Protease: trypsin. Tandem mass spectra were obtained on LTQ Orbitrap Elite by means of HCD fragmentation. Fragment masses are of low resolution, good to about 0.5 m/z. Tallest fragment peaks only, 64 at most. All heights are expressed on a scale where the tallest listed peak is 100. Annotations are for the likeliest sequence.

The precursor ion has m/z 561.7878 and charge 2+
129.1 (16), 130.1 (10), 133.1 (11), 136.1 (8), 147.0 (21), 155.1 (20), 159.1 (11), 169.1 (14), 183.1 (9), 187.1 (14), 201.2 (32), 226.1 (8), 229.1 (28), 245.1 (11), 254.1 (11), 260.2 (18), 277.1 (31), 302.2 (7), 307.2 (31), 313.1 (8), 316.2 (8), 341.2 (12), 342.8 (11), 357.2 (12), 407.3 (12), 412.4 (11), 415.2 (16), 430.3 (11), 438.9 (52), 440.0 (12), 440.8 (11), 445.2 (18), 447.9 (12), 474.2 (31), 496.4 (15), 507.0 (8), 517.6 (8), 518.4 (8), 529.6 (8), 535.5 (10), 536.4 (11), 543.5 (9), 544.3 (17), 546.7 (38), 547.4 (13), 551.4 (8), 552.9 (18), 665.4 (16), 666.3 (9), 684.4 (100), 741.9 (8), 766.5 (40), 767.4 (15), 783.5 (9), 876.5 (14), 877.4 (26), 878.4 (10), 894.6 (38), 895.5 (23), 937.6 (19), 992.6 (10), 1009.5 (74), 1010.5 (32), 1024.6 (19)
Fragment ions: y1 +K = 147.0, y2 +I = 260.2, y3 +F = 407.3, y4 +E = 536.4, y5 +E = 665.4, y6 +T = 766.5, y7 +Q = 894.6, y7++ = 447.9, y8 +D = 1009.5, b2 +ID = 229.1, b3 +Q = 357.2, y1-H2O = 129.1, y7-H2O = 876.5, y7-NH3 = 877.4, y7-H2O++ = 438.9, a2 = 201.2, a4 = 430.3, p-H2O++ = 552.9, y5 isotope = 666.3, y6 isotope = 767.4, y7-NH3 isotope = 878.4, y7 isotope = 895.5, y8 isotope = 1010.5
Possible peptides:
1) IDQTEEFIK: 99%
Theoretical neutral mass: 1121.5605 Da
Matched intensity: 46%
Backbone bonds with an ion: 8 of 8
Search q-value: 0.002
Protein match: GCN5-related N-acetyltransferase (Ccel_0659, B8I7B5)
Protein's organism: Ruminiclostridium cellulolyticum
Order taken from the database: none